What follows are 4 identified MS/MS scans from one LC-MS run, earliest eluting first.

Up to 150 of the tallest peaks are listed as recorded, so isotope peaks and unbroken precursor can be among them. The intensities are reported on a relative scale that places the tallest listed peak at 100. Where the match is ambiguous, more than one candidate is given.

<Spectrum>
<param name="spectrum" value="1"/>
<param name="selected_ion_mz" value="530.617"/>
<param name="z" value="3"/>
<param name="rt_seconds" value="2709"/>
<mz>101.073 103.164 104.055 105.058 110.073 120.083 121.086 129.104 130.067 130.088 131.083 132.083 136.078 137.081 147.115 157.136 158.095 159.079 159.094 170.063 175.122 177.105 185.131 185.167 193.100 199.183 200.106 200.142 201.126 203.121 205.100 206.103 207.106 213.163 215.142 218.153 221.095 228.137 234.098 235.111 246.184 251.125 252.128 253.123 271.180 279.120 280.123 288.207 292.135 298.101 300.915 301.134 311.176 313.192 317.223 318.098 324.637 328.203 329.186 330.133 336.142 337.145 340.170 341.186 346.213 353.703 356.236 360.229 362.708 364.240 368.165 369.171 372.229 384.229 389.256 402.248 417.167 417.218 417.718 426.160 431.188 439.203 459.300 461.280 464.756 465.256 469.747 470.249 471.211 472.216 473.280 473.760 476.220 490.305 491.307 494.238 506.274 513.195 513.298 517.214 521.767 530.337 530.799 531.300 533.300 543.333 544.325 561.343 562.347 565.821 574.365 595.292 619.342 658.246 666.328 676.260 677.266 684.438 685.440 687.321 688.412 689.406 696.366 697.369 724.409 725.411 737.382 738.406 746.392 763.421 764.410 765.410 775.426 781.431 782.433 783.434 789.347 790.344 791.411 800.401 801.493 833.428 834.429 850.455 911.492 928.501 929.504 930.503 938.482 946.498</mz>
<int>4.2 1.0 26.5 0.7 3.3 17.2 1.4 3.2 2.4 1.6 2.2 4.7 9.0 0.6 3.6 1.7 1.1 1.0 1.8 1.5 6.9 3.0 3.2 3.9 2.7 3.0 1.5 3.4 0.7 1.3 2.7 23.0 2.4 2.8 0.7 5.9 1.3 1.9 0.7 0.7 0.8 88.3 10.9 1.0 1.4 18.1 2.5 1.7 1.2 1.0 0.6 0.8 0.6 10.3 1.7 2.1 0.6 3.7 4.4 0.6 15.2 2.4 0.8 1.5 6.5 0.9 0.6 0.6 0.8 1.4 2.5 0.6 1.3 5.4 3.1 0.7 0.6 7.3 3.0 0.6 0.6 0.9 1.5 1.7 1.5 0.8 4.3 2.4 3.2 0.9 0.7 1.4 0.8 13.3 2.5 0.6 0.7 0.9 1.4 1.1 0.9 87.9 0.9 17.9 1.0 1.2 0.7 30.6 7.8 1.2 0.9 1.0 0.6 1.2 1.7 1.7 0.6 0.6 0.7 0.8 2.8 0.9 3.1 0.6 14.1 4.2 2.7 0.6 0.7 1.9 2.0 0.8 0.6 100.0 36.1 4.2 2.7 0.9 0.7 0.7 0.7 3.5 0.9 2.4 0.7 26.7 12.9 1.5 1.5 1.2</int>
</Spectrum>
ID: C(cam)HQSYLINLTNVK (90%)
Theoretical neutral mass: 1588.8032 Da | Precursor neutral mass: 1588.829 Da
Annotated peaks:
ion	m/z
imm(Q)	101.073
imm(H)	110.073
y1-H2O	129.104
y1-NH3	130.088
imm(Y)	136.078
imm(Y) iso1	137.081
y1	147.115
y2	246.184
b2	298.101
y3	360.229
b3	426.160
y4	461.280
b4	513.195
y5	574.365
b5-H2O	658.246
b5	676.260
b5 iso1	677.266
y6	688.412
b6	789.347
b6 iso1	790.344
y7	801.493

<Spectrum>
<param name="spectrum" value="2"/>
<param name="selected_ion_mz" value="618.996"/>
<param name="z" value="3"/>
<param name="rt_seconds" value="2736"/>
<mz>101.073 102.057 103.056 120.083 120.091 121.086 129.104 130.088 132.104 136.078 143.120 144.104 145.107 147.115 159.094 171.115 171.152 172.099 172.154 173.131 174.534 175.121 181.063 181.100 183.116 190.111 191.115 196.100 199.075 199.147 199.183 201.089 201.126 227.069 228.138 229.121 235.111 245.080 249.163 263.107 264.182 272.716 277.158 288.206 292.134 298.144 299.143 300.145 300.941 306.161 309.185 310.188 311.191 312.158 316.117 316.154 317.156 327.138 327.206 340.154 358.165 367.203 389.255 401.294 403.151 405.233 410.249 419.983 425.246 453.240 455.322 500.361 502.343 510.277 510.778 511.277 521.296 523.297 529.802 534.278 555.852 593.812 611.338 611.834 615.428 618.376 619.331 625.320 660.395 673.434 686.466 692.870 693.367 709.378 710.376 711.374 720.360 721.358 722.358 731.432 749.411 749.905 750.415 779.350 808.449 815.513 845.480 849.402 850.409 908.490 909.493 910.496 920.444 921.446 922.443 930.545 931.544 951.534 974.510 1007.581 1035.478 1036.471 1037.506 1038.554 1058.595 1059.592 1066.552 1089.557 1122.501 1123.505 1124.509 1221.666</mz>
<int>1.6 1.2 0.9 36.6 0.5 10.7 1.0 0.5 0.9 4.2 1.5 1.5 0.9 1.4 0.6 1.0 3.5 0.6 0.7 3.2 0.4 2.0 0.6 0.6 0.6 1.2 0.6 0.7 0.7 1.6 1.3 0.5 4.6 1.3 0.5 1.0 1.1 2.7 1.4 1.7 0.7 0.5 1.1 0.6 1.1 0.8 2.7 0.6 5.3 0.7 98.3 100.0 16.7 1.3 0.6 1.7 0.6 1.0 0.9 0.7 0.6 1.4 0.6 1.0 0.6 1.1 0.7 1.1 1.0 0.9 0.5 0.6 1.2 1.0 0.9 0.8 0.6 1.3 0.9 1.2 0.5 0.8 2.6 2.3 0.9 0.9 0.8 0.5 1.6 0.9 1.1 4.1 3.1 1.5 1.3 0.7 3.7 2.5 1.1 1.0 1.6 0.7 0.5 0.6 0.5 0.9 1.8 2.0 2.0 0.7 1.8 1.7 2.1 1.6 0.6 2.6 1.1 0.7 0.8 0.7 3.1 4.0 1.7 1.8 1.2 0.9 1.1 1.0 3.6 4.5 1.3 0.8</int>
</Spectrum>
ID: EDIIYYQDEAILNKK (90%)
Theoretical neutral mass: 1853.9411 Da | Precursor neutral mass: 1853.966 Da
Annotated peaks:
ion	m/z
imm(Q)	101.073
a1	102.057
y1-H2O	129.104
y1-NH3	130.088
imm(Y)	136.078
y1	147.115
b2-H2O	227.069
b2	245.080
b3-H2O	340.154
b3	358.165
y3	389.255
b4-H2O	453.240
y4	502.343
y9-NH3++	521.296
y9++	529.802
y10++	611.338
y10++ iso1	611.834
y5	615.428
y6	686.466
y11++	692.870
y11++ iso1	693.367
y12++	749.411
y7	815.513
y8	930.545
y8 iso1	931.544
y9	1058.595
y9 iso1	1059.592
y10	1221.666
Probably co-isolated: ISDAEWEVMR [z=2] - y1 175.121, b2 201.126, b3 316.154, y3 405.233, y4 534.278, y5 720.360, y6 849.402, y7 920.444, y9 1122.501

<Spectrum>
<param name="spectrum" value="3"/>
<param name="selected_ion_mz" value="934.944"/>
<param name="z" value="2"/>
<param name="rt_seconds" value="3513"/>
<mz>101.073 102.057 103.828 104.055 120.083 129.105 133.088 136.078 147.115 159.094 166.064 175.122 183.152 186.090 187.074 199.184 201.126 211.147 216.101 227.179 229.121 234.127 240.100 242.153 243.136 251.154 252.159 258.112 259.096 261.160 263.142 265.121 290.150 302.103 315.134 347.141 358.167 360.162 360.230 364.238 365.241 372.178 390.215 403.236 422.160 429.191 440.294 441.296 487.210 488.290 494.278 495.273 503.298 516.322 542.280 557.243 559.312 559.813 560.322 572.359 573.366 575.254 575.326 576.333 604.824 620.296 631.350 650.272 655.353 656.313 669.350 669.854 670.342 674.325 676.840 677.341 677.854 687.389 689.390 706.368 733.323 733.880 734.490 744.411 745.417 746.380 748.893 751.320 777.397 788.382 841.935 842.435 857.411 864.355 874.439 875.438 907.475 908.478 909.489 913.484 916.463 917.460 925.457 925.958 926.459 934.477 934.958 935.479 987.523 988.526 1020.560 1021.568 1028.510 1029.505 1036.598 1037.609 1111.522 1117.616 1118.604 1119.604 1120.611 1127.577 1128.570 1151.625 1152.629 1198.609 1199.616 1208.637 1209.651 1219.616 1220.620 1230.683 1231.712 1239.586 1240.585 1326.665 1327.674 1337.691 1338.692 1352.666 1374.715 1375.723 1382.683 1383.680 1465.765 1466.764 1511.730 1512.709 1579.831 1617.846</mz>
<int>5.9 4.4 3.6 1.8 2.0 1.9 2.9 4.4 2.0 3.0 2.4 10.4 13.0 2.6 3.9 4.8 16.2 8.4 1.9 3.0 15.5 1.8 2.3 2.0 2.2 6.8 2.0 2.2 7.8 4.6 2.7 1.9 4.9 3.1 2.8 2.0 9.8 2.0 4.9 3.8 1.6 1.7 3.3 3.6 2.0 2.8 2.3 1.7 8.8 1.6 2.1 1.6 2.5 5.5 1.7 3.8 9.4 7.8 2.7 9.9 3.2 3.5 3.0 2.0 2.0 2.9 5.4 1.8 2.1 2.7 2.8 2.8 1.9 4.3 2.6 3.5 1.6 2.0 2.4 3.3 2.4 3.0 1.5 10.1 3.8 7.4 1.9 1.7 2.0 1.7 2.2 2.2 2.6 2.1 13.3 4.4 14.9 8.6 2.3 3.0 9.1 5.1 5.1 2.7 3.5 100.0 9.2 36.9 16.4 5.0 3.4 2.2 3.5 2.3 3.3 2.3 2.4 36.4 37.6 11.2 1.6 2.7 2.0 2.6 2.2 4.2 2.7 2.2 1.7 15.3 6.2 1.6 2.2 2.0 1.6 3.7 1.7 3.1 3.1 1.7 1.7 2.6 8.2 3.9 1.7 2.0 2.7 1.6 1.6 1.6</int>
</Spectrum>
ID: DLEEYTMLQDDLIDR (99%)
Theoretical neutral mass: 1867.8510 Da | Precursor neutral mass: 1867.873 Da
Annotated peaks:
ion	m/z
imm(Q)	101.073
imm(E)	102.057
imm(M)	104.055
imm(Y)	136.078
y1	175.122
a2	201.126
b2	229.121
y2	290.150
b3	358.167
y3	403.236
EEY internal	422.160
b4	487.210
y4	516.322
y5	631.350
b5	650.272
y6	746.380
b6	751.320
y7-NH3	857.411
b7-H2O	864.355
y7	874.439
y7 iso1	875.438
y8	987.523
y8 iso1	988.526
y10	1219.616
y10 iso1	1220.620
y11	1382.683
y11 iso1	1383.680
y12	1511.730

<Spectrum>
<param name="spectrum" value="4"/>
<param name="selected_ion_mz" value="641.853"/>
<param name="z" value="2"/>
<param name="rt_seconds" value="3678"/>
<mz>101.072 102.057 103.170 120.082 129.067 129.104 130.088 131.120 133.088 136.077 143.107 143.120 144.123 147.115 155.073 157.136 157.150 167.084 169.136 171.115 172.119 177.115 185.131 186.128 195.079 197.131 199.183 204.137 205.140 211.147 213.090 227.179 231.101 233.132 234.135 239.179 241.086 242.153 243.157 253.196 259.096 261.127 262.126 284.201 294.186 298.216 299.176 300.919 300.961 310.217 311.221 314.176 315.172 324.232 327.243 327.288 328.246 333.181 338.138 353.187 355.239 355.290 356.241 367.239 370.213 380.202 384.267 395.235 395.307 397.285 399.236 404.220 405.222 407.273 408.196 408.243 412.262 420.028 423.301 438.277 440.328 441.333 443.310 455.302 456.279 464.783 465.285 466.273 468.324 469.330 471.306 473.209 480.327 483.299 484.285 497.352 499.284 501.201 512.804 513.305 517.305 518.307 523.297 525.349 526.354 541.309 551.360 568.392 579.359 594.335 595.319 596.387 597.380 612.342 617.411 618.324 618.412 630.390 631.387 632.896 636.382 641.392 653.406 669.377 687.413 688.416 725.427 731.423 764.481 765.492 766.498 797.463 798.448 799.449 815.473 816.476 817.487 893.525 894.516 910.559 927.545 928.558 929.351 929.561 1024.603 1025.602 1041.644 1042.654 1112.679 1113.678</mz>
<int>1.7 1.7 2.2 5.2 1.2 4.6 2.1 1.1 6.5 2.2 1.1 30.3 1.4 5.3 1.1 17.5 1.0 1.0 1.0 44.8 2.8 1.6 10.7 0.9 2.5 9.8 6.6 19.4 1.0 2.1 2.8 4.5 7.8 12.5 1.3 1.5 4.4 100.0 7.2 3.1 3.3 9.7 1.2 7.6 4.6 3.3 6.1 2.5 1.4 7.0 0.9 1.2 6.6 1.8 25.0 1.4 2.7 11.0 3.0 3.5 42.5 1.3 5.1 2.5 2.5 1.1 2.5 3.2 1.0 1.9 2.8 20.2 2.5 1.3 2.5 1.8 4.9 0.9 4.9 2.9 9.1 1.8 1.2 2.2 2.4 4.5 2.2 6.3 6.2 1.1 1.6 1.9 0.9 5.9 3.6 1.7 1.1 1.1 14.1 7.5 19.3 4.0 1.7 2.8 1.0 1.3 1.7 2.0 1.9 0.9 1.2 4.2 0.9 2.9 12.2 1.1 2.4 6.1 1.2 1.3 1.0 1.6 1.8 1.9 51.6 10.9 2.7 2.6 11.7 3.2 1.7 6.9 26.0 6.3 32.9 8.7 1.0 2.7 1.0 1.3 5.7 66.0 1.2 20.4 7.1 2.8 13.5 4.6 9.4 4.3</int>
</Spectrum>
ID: EEPYFPLIFK (90%)
Theoretical neutral mass: 1281.6645 Da | Precursor neutral mass: 1281.691 Da
Annotated peaks:
ion	m/z
a1	102.057
imm(F)	120.082
y1-H2O	129.104
y1-NH3	130.088
imm(Y)	136.077
y1	147.115
a2	231.101
b2-H2O	241.086
b2	259.096
y2	294.186
b3-H2O	338.138
y3	407.273
b4-H2O	501.201
y8++	512.804
y8++ iso1	513.305
y5	617.411
y5 iso1	618.412
y6	764.481
y7	927.545
y8	1024.603
y8 iso1	1025.602
Probably co-isolated: GLAILQGILAEGK [z=2] - b2 171.115, y2 204.137, b3 242.153, y3 333.181, b4 355.239, y4 404.220, b5 468.324, y5 517.305, b6 596.387, y6 630.390, b7 653.406, y7 687.413, b8 766.498, y8 815.473, y9 928.558, y10 1041.644, y11 1112.679

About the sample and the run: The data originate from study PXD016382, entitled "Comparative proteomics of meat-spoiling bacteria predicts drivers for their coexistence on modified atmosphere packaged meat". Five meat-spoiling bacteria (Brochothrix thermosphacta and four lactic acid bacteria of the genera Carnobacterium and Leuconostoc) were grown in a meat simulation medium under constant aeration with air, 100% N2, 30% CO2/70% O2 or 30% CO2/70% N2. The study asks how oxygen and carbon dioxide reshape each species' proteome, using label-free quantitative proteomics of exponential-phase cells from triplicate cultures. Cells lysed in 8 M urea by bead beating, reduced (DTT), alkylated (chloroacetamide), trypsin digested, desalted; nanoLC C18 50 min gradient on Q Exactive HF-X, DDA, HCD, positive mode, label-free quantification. The sample: material: bacterial cells; medium: meat simulation medium; time: exponential growth phase. Proteolytic enzyme: trypsin. Mass spectrometer Q Exactive HF-X, fragmentation HCD.